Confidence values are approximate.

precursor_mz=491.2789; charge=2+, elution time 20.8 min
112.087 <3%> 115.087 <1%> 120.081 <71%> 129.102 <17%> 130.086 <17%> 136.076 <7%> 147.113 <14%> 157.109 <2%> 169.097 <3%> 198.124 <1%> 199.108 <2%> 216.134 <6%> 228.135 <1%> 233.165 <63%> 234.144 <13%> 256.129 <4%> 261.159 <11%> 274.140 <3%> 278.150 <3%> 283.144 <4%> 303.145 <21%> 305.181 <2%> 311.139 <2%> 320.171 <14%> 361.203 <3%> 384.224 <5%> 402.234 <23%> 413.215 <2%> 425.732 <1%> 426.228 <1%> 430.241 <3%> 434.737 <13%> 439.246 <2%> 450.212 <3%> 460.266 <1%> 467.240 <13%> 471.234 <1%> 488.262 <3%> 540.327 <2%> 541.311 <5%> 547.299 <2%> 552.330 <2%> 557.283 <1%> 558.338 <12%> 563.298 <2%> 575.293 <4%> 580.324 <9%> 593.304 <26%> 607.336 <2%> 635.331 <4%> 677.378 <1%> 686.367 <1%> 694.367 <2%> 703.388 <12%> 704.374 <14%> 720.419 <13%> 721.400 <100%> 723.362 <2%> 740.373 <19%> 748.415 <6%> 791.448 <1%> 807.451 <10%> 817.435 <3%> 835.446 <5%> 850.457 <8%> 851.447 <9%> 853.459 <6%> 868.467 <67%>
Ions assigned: 112.087 [immonium R-NH3], 120.081 [immonium F], 129.102 [y1-H2O+], 130.086 [y1-NH3+], 136.076 [immonium Y], 147.113 [y1+], 169.097 [internal PA], 216.134 [y2-H2O+], 233.165 [a2+], 234.144 [y2+], 256.129 [internal PAS], 261.159 [b2+], 283.144 [internal FY-CO], 305.181 [y3+], 311.139 [internal FY], 320.171 [internal YR], 361.203 [y6++], 384.224 [y4-H2O+], 402.234 [y4+], 425.732 [y7-H2O++], 426.228 [y7-NH3++], 434.737 [y7++], 467.240 [internal FYR], 488.262 [internal YRPA], 540.327 [y5-H2O+], 541.311 [y5-NH3+], 552.330 [a4+], 558.338 [y5+], 563.298 [b4-NH3+], 580.324 [b4+], 677.378 [b5+], 703.388 [y6-H2O+], 704.374 [y6-NH3+], 720.419 [a6+], 721.400 [y6+], 748.415 [b6+], 807.451 [a7+], 817.435 [b7-H2O+], 835.446 [b7+], 850.457 [y7-H2O+], 851.447 [y7-NH3+], 868.467 [y7+]
Peptide: LFYRPASK
ID confidence: 0.99
PTMs: none
Elemental formula: C47H72N12O11
Mass error: -1.1 ppm
Bonds covered: 7 of 7
Observed mass: 980.543 Da
Order taken from the database: none

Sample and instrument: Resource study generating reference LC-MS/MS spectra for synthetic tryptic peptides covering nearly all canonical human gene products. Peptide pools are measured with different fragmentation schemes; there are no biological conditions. Conditions of this sample: run type: standard. The method of fragmentation was HCD. Origin: chemical peptide synthesis.